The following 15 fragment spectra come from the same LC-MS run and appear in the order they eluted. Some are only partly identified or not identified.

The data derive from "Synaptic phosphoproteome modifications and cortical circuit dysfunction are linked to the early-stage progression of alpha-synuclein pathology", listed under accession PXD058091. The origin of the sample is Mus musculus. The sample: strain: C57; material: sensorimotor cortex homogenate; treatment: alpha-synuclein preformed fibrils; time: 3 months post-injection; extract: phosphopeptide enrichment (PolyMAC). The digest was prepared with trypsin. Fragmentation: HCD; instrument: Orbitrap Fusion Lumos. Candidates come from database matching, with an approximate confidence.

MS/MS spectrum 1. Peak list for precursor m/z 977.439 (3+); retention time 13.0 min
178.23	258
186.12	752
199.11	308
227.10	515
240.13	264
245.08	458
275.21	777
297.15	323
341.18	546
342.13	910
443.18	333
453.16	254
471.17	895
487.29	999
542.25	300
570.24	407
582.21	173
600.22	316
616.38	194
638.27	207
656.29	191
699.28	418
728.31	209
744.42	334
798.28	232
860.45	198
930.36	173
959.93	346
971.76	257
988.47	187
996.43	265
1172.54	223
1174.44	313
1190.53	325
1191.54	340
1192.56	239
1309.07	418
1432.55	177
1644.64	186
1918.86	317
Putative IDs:
1. EGKPEDEVEPEDEEKSDEDEKPDKK	0.60
Matched peaks: 487.29 (y4) | 342.13 (PED internal) | 471.17 (PEDE internal) | 275.21 (y2) | 341.18 (KPD internal) | 699.28 (PEDEVE internal) | 570.24 (PEDEV internal) | 744.42 (y6) | 297.15 (b3-H2O) | 600.22 (PEDEE internal) | 971.76 (parent-NH3+++) | 1172.54 (y10-H2O) | 728.31 (PEDEEK internal) | 656.29 (b6)

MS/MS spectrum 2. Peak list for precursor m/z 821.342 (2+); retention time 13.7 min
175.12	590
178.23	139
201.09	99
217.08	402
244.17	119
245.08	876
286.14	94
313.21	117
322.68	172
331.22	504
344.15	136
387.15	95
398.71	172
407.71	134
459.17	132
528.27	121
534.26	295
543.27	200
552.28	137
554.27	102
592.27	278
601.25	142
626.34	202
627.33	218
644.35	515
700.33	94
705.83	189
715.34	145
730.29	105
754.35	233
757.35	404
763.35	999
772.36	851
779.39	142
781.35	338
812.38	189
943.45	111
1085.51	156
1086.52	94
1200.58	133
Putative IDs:
1. DEVDAAEST(ph)PTDRR	0.95
2. DEVDAAES(ph)TPTDRR	0.05
The fragments leave the site open.
Formula: C61H101N20O31P
Calculated monoisotopic mass: 1640.6679 Da
Explained intensity: 57%
Cleavages seen: 8 of 13
Matched peaks, taking the likeliest candidate: 245.08 (b2) | 772.36 (parent-H3PO4++) | 175.12 (y1) | 644.35 (y5) | 331.22 (y2) | 217.08 (a2) | 592.27 (y10++) | 627.33 (y5-NH3) | 626.34 (y5-H2O) | 543.27 (y10-H3PO4++) | 601.25 (b6) | 344.15 (b3) | 407.71 (y7-H3PO4++) | 459.17 (b4) | 313.21 (y2-H2O) | 943.45 (y8-H3PO4) | 730.29 (b7) | 201.09 (AE internal) | 387.15 (DAAE internal) | 286.14 (VDA internal)

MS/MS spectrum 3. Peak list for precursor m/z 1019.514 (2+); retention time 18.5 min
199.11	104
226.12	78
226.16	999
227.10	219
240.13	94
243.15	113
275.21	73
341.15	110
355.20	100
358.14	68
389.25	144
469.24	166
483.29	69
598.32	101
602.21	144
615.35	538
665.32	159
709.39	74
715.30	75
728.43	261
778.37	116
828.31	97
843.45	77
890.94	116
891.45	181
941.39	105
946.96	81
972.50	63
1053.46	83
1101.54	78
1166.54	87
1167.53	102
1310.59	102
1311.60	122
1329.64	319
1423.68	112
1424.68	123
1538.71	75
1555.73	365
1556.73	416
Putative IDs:
1. KEPKPEPMEEDLPENKK	0.99
Formula: C88H144N22O31S
Calculated monoisotopic mass: 2037.0089 Da
Explained intensity: 89%
Cleavages seen: 10 of 16
Matched peaks: 226.16 (PK internal) | 615.35 (y5) | 1556.73 (y13 M+1) | 1555.73 (y13) | 1329.64 (y11) | 728.43 (y6) | 227.10 (EP internal) | 891.45 (y15++ M+1) | 469.24 (b8++) | 665.32 (y11++) | 389.25 (y3) | 602.21 (PMEED internal) | 1424.68 (b12 M+1) | 1311.60 (b11 M+1) | 778.37 (y13++) | 890.94 (y15++) | 243.15 (NK internal) | 1423.68 (b12) | 341.15 (PEN internal) | 199.11 (EP-CO internal) | 1310.59 (b11) | 598.32 (y5-NH3) | 355.20 (b3) | 240.13 (b2-H2O) | 1101.54 (y9) | 715.30 (PMEEDL internal) | 1538.71 (y13-NH3) | 709.39 (b6) | 275.21 (y2) | 483.29 (b4) | 358.14 (EPM internal) | 972.50 (y8)

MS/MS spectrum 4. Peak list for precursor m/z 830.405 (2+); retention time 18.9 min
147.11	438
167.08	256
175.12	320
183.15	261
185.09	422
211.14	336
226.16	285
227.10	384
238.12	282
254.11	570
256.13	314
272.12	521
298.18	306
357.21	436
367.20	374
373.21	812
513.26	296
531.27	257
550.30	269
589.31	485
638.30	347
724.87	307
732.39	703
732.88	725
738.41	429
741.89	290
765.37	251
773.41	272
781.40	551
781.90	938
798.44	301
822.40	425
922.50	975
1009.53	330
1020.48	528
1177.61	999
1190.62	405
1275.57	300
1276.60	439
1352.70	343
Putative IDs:
1. LPSSPASPSPKGT(ph)PEK	0.75
2. LPSSPASPS(ph)PKGTPEK	0.20
The fragments leave the site open.
Matched peaks, taking the likeliest candidate: 1177.61 (y12-H3PO4) | 922.50 (y9-H3PO4) | 373.21 (y3) | 254.11 (PSS-H2O internal) | 1020.48 (y9) | 272.12 (PSS internal) | 589.31 (y12-H3PO4++) | 147.11 (y1) | 738.41 (y7-H3PO4) | 185.09 (PS internal) | 227.10 (PE internal) | 367.20 (b4-H2O) | 638.30 (y12++) | 211.14 (b2) | 1009.53 (y10-H3PO4) | 256.13 (SPA internal) | 724.87 (y15-H3PO4++) | 298.18 (b3) | 513.26 (y5-H3PO4) | 226.16 (PK internal) | 238.12 (SPA-H2O internal) | 183.15 (a2) | 167.08 (PS-H2O internal)

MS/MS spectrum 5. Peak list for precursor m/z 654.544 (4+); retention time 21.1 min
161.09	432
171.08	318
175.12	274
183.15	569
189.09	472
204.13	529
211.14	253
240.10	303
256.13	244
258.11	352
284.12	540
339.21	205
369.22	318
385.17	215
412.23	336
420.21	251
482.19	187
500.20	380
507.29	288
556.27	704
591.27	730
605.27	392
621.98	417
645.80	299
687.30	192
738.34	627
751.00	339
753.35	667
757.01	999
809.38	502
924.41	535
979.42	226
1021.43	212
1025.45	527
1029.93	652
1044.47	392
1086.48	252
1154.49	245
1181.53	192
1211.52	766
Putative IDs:
1. STSAPLTDSEKSDDHGSFPEDHAGK	0.90
Formula: C108H163N31O45
Calculated monoisotopic mass: 2614.1419 Da
Explained intensity: 48%
Cleavages seen: 10 of 24
Matched peaks: 757.01 (y21+++) | 591.27 (y11++) | 753.35 (y7) | 1029.93 (y19++) | 183.15 (PL-CO internal) | 204.13 (y2) | 189.09 (b2) | 161.09 (a2) | 1044.47 (y10) | 258.11 (b3-H2O) | 412.23 (y4) | 171.08 (b2-H2O) | 211.14 (PL internal) | 1086.48 (y20++) | 256.13 (SAP internal) | 979.42 (y18++) | 1021.43 (y19-NH3++) | 1181.53 (y11)

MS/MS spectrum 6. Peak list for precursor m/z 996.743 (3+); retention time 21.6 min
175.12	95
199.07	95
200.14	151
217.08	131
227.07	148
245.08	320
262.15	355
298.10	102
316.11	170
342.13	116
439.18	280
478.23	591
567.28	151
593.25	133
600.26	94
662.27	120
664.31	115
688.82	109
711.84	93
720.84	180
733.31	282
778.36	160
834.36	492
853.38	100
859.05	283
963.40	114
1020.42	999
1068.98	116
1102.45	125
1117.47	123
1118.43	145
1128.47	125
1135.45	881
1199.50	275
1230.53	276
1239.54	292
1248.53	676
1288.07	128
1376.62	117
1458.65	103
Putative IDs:
1. EDAPPEDKESESEAKLDGETAS(ph)DSESR	0.98
Formula: C115H183N32O59P
Calculated monoisotopic mass: 2987.2041 Da
Explained intensity: 76%
Cleavages seen: 6 of 26
Matched peaks: 1020.42 (y10-H3PO4) | 1135.45 (y11-H3PO4) | 1248.53 (y12-H3PO4) | 478.23 (y4) | 834.36 (y8-H3PO4) | 262.15 (y2) | 245.08 (b2) | 1239.54 (y23-H3PO4++) | 733.31 (y7-H3PO4) | 439.18 (PPED internal) | 316.11 (b3) | 567.28 (PPEDK internal) | 200.14 (AK internal) | 227.07 (b2-H2O) | 593.25 (y5) | 217.08 (a2) | 1288.07 (y24-H3PO4++) | 662.27 (y6-H3PO4) | 1376.62 (y13-H3PO4) | 342.13 (PED internal) | 1068.98 (y20-H3PO4++) | 963.40 (y9-H3PO4) | 688.82 (y13-H3PO4++) | 298.10 (b3-H2O) | 175.12 (y1)

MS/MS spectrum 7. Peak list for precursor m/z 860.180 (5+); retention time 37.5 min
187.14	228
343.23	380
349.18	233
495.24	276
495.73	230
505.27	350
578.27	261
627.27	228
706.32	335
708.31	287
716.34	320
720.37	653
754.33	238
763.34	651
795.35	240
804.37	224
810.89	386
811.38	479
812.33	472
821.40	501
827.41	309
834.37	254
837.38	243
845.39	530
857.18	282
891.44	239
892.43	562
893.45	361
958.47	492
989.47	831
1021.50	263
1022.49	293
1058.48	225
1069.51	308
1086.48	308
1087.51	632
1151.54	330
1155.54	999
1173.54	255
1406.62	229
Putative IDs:
1. NPGSTNHIPFHEDSPC(cam)GSQNSSEHSVIKPS(ph)PGDSSGNLSR	0.60
Matched peaks: 1155.54 (y12-H3PO4) | 989.47 (y10) | 720.37 (y7) | 892.43 (y9) | 821.40 (b8) | 708.31 (b7) | 495.24 (y10++) | 578.27 (y12-H3PO4++) | 1173.54 (y22-NH3++) | 627.27 (y12++) | 1058.48 (y11-H3PO4) | 804.37 (b8-NH3)

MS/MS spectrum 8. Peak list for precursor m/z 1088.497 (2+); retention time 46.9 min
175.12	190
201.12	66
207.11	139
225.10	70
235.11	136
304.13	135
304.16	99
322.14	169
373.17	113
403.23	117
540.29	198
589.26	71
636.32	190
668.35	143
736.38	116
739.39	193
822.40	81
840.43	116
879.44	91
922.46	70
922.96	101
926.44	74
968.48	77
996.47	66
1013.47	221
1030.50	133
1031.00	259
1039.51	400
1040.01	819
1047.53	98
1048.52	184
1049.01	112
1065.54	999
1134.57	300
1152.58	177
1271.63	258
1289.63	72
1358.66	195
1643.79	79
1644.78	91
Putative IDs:
1. SFSLGDLSHS(ph)PQTAQHVER	0.70
2. SFSLGDLS(ph)HSPQTAQHVER	0.25
The fragments leave the site open.
Matched peaks, taking the likeliest candidate: 1065.54 (y9) | 1040.01 (parent-H3PO4++ M+1) | 1039.51 (parent-H3PO4++) | 1134.57 (y10-H3PO4) | 1271.63 (y11-H3PO4) | 1013.47 (b10-H3PO4) | 540.29 (y4) | 1358.66 (y12-H3PO4) | 739.39 (y6) | 175.12 (y1) | 636.32 (y11-H3PO4++) | 1048.52 (y9-NH3) | 322.14 (b3) | 668.35 (y5) | 207.11 (a2) | 235.11 (b2) | 304.13 (b3-H2O) | 403.23 (y3) | 736.38 (y13-H3PO4++) | 840.43 (y7) | 373.17 (SLGD internal) | 922.96 (y17-H3PO4++ M+1) | 304.16 (y2) | 1047.53 (y9-H2O) | 1644.78 (y15-H3PO4 M+1) | 822.40 (y15-H3PO4++) | 1643.79 (y15-H3PO4) | 968.48 (y8) | 926.44 (b9-H2O) | 589.26 (b6-H2O) | 225.10 (SH internal) | 922.46 (y17-H3PO4++) | 201.12 (SL internal)

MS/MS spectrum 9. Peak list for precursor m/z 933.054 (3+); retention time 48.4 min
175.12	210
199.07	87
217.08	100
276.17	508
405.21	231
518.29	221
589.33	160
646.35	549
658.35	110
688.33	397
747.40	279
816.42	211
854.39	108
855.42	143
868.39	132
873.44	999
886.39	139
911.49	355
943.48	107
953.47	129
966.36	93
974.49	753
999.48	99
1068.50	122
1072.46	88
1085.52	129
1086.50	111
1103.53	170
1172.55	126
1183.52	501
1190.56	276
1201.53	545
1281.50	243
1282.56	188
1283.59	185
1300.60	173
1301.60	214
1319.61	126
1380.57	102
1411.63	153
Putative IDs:
1. SDISERPS(ph)VDDVESETGS(ph)TGALETR	0.65
2. S(ph)DISERPSVDDVESETGS(ph)TGALETR	0.25
3. SDIS(ph)ERPSVDDVESETGS(ph)TGALETR	0.05
The fragments leave the site open.
Matched peaks, taking the likeliest candidate: 873.44 (y9-H3PO4) | 974.49 (y10-H3PO4) | 646.35 (y6) | 276.17 (y2) | 1183.52 (b11-H3PO4) | 688.33 (b6) | 747.40 (y7) | 1190.56 (y12-H3PO4) | 1281.50 (b11) | 405.21 (y3) | 518.29 (y4) | 816.42 (y8-H3PO4) | 175.12 (y1) | 1103.53 (y11-H3PO4) | 589.33 (y5) | 1411.63 (b13-H3PO4) | 953.47 (b9-H3PO4) | 1319.61 (y13-H3PO4) | 1068.50 (b10-H3PO4) | 854.39 (b8-H3PO4) | 1380.57 (b12) | 217.08 (SE internal) | 1072.46 (y10) | 199.07 (SE-H2O internal)

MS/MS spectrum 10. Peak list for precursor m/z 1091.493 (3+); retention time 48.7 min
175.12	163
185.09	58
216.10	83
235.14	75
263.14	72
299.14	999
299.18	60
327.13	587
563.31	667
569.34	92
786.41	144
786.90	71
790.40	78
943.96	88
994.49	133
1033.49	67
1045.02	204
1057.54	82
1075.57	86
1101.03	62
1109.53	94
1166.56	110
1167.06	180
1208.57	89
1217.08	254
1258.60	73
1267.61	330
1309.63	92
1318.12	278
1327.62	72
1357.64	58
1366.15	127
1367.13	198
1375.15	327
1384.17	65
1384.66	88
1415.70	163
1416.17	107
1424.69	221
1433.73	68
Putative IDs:
1. YYVNTTTNETTWERPSSSPGISAS(ph)PGPHR	0.65
2. YYVNTTTNETTWERPSSS(ph)PGISASPGPHR	0.15
3. YYVNTTTNETTWERPSSSPGIS(ph)ASPGPHR	0.10
The fragments leave the site open.
Matched peaks, taking the likeliest candidate: 299.14 (a2) | 563.31 (y5) | 327.13 (b2) | 1267.61 (y24-H3PO4++) | 1375.15 (y26-H3PO4++) | 1318.12 (y25-H3PO4++) | 1217.08 (y23-H3PO4++) | 1424.69 (y27-H3PO4++) | 1045.02 (y20-H3PO4++) | 1367.13 (y25++) | 1167.06 (y22-H3PO4++ M+1) | 1415.70 (y15-H3PO4) | 175.12 (y1) | 786.41 (y16-H3PO4++) | 994.49 (y19-H3PO4++) | 1166.56 (y22-H3PO4++) | 1109.53 (y21-H3PO4++) | 943.96 (y18-H3PO4++) | 216.10 (NT internal) | 1057.54 (y11-H3PO4) | 790.40 (y8-H3PO4) | 235.14 (YV-CO internal) | 263.14 (YV internal) | 185.09 (PS internal)

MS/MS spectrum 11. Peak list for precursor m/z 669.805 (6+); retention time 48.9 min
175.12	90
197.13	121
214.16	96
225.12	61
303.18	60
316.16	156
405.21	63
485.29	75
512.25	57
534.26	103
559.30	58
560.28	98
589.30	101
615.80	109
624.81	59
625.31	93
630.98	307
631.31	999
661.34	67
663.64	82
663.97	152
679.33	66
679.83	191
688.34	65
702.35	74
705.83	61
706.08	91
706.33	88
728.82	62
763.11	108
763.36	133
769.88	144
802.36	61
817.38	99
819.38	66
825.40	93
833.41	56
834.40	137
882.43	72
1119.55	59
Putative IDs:
1. (ac)-AGYLSPAAYMYVEEQEY(ph)LQAYEDVLERYKDER	0.15
2. (ac)-AGYLSPAAYMYVEEQEYLQAY(ph)EDVLERYKDER	0.15
3. (ac)-AGYLSPAAY(ph)MYVEEQEYLQAYEDVLERYKDER	0.10
4. (ac)-AGYLSPAAYMYVEEQEYLQAYEDVLERY(ph)KDER	0.10
The fragments leave the site open.
Matched peaks, taking the likeliest candidate: 631.31 (b6) | 834.40 (y13-H2O++) | 534.26 (b5) | 175.12 (y1) | 702.35 (b7)

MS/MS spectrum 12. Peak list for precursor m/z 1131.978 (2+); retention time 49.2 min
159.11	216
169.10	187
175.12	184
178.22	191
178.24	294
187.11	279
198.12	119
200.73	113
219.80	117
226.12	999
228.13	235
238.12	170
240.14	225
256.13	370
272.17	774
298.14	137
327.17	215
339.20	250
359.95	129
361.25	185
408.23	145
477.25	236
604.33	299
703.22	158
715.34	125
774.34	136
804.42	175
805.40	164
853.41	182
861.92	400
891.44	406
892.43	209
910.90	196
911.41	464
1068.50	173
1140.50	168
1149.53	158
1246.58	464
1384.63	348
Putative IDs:
1. SVSAPQIS(ph)S(ph)PEESAEGADTIK	0.50
2. SVS(ph)APQISS(ph)PEESAEGADTIK	0.15
3. S(ph)VSAPQISS(ph)PEESAEGADTIK	0.10
4. SVS(ph)APQIS(ph)SPEESAEGADTIK	0.10
The fragments leave the site open.
Matched peaks, taking the likeliest candidate: 1246.58 (y12) | 891.44 (y9) | 256.13 (b3-H2O) | 604.33 (y6) | 187.11 (b2) | 339.20 (PQI internal) | 159.11 (a2) | 327.17 (b4-H2O) | 910.90 (y17-H3PO4++) | 169.10 (b2-H2O) | 361.25 (y3) | 804.42 (y8) | 1149.53 (y11)

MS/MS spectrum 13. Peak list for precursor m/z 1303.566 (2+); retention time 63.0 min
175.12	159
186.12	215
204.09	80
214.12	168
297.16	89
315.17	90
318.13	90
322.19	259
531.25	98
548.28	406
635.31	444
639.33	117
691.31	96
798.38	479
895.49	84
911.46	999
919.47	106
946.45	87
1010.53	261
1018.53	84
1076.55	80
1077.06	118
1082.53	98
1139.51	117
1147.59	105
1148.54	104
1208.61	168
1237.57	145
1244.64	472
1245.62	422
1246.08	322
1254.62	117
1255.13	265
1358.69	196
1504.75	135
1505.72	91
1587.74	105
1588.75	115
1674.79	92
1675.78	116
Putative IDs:
1. NVTESS(ph)SFSGGDNPHVLYSPEFR	0.35
2. NVTESSS(ph)FSGGDNPHVLYSPEFR	0.30
3. NVTES(ph)SSFSGGDNPHVLYSPEFR	0.25
The fragments leave the site open.
Matched peaks, taking the likeliest candidate: 911.46 (y7) | 798.38 (y6) | 1244.64 (y10) | 635.31 (y5) | 548.28 (y4) | 1010.53 (y8) | 322.19 (y2) | 186.12 (a2) | 1358.69 (y11) | 214.12 (b2) | 175.12 (y1) | 1675.78 (y15 M+1) | 1588.75 (y14 M+1) | 1587.74 (y14) | 1147.59 (y9) | 1674.79 (y15) | 315.17 (b3) | 318.13 (TES internal) | 297.16 (b3-H2O) | 946.45 (y17-NH3++)

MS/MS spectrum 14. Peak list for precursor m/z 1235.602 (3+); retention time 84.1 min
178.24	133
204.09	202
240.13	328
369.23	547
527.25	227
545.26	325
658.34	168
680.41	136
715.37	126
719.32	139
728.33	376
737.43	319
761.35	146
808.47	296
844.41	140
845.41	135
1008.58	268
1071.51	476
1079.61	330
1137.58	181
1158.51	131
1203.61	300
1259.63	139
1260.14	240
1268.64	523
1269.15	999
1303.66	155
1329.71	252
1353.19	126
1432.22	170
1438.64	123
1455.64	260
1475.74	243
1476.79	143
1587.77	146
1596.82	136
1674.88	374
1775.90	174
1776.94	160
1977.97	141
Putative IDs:
1. SAEKELSSAVS(ph)PPNLHSDTPTFSYASLAGPTIPPR	0.65
2. SAEKELSS(ph)AVSPPNLHSDTPTFSYASLAGPTIPPR	0.15
3. SAEKELS(ph)SAVSPPNLHSDTPTFSYASLAGPTIPPR	0.10
The fragments leave the site open.
Matched peaks, taking the likeliest candidate: 1269.15 (y24++ M+1) | 369.23 (y3) | 1268.64 (y24++) | 1674.88 (y16) | 1079.61 (y11) | 545.26 (b5) | 737.43 (y7) | 808.47 (y8) | 1008.58 (y10) | 1329.71 (y13) | 1260.14 (y24-NH3++) | 527.25 (b5-H2O) | 1775.90 (y17) | 658.34 (b6) | 1476.79 (y14) | 1977.97 (y19) | 1259.63 (y24-H2O++) | 680.41 (y6)

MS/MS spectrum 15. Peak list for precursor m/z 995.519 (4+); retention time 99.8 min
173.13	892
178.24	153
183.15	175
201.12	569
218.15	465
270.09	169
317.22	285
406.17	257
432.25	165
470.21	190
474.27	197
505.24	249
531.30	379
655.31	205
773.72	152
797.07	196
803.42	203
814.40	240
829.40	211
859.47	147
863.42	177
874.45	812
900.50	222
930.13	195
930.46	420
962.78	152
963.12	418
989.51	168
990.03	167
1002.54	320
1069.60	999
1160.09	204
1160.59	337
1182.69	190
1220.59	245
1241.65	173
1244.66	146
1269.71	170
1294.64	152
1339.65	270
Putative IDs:
1. NSFGVIPST(ph)PLAIHTPLMPNQSIDVSLPLNTLGPVMK	0.20
2. NSFGVIPSTPLAIHT(ph)PLMPNQSIDVSLPLNTLGPVMK	0.15
3. NSFGVIPS(ph)TPLAIHTPLMPNQSIDVSLPLNTLGPVMK	0.10
4. NSFGVIPSTPLAIHTPLMPNQS(ph)IDVSLPLNTLGPVMK	0.05
The fragments leave the site open.
Matched peaks, taking the likeliest candidate: 1069.60 (y10) | 531.30 (y5) | 406.17 (b4) | 505.24 (b5) | 655.31 (PNQSID internal) | 474.27 (y4) | 1182.69 (y11) | 1269.71 (y12) | 859.47 (y8)